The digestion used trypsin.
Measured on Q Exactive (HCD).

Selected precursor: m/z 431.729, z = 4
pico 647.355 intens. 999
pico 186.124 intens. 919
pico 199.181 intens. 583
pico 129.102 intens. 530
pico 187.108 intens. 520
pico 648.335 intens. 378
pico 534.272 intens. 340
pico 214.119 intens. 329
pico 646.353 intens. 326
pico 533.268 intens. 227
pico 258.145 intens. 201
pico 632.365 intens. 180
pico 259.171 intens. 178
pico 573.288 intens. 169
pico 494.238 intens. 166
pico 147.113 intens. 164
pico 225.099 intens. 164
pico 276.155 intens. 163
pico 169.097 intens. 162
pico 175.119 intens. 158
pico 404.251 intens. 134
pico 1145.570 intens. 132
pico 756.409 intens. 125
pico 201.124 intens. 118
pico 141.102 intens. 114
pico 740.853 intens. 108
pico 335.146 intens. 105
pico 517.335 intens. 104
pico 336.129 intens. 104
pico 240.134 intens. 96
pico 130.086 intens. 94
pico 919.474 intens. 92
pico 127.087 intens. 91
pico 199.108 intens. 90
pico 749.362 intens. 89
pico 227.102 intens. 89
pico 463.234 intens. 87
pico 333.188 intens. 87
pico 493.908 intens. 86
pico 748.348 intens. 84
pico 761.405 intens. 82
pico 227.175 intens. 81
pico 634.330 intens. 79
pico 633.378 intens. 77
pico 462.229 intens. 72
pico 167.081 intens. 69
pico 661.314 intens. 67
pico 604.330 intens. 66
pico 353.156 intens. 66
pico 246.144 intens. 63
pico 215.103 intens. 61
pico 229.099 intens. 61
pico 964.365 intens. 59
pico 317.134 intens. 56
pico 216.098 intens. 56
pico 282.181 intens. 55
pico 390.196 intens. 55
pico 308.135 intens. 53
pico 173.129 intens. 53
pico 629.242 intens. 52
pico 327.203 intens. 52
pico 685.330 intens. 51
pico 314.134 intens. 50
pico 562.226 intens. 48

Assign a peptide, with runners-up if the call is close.
  LIQSHPESAEDLKEK, probability 99%

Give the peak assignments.
y1-H2O+ (129.10), y1-NH3+ (130.09), y1+ (147.11), a2+ (199.18), b2+ (227.18), y2-H2O+ (258.15), y4++ (259.17), y2+ (276.16), int. PES (314.13), int. QSH-H2O (335.15), int. QSH (353.16), y3+ (404.25), y4+ (517.34), y10++ (573.29), int. PESAED (629.24), y5+ (632.37), y12++ (685.33), y13-NH3++ (740.85), y13++ (749.36), y6+ (761.41), y8+ (919.47), y10+ (1145.57)

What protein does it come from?
Spectrin alpha chain, non-erythrocytic 1 (Sptan1, P16546), residues 1299 to 1313.

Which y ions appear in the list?
y1, y2, y3, y4, y5, y6, y8, y10, y12 and y13.

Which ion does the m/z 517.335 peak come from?
The peak at m/z 517.335 comes from y4+, that is, the last 4 residues (LKEK), charge 1+.